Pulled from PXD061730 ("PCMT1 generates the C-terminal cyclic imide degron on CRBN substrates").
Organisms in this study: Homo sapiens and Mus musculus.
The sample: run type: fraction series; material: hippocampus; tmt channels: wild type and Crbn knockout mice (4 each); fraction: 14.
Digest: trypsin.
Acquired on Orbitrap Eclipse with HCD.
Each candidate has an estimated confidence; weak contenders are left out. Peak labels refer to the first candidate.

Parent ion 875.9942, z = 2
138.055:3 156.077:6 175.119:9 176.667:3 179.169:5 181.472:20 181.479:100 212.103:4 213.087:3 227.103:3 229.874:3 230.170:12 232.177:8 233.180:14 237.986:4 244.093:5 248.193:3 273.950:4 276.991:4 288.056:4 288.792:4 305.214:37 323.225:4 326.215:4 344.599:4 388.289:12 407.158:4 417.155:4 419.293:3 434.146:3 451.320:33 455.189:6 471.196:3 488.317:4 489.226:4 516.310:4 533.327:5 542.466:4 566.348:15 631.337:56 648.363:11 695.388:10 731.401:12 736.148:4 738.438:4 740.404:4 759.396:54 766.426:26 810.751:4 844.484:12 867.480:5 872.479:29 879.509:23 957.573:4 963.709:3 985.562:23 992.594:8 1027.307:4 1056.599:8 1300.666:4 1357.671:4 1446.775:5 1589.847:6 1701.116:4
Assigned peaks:
y1 +K[TMTpro] 451.320
y2 +D 566.348
y3 +E 695.388
y4 +A 766.426
y5 +L 879.509
y6 +I 992.594
b2 +[TMTpro]-PN 516.310
b3 +D 631.337
b4 +Q 759.396
b5 +I 872.479
b6 +L 985.562
b7 +A 1056.599
b9 +ED 1300.666
a2 488.317
a4 731.401
a5 844.484
a6 957.573
precursor-NH3++ 867.480
int. DQ 244.093
whole tag 305.214
Likeliest peptide: [TMTpro]-PNDQILAEDK[TMTpro]
Estimated confidence: almost certain
Modifications: a TMTpro tag on the N-terminus and a TMTpro tag on K10
Elemental formula: C64[13C]14H129N15[15N]4O25
Theoretical neutral mass: 1749.9758 Da
Precursor error: -1.1 ppm
Matched intensity: 53%
Bond coverage: 8 of 9
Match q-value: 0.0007
Precursor neutral mass: 1749.974 Da
Residues whose order the peaks leave open: P1-N2